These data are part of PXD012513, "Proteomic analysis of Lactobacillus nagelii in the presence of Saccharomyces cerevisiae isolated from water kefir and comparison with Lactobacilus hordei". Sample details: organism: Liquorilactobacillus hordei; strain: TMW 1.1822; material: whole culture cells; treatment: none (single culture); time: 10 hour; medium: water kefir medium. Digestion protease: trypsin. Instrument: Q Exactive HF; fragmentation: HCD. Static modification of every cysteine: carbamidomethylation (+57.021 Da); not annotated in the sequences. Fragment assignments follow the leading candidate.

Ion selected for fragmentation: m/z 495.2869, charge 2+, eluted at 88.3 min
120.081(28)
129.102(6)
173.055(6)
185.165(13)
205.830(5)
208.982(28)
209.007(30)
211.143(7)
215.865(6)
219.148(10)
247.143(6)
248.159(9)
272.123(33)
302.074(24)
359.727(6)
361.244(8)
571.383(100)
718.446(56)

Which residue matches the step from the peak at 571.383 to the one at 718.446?
Subtraction gives 147.063, which matches the residue mass of phenylalanine (F) (147.068).

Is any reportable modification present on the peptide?
No reportable modification.

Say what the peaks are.
m/z 120.08: imm(F)
m/z 129.10: y1-H2O
m/z 173.06: b2
m/z 211.14: int PL
m/z 219.15: int VF-CO
m/z 247.14: int VF
m/z 248.16: y2
m/z 272.12: b3
m/z 359.73: y6(2+)
m/z 361.24: y3
m/z 571.38: y5
m/z 718.45: y6

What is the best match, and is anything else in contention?
GDVFPLLTK
Est. probability: 0.99